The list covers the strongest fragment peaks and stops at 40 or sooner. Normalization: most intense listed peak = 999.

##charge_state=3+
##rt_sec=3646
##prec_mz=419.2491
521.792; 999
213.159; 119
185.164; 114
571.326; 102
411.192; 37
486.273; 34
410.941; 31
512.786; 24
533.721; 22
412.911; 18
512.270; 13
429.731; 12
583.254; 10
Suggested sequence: unknown

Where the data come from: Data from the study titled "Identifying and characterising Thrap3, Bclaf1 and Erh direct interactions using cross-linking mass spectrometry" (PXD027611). This sample is of Mus musculus origin. Recorded for this sample: strain: mouse embryonic stem cells; material: nuclear extract; treatment: DSSO cross-linking; extract: anti-ARID1A immunoprecipitation, high-pH reversed-phase fractionated. The proteins had been digested by trypsin. Mass spectrometer Orbitrap Fusion Lumos, fragmentation CID.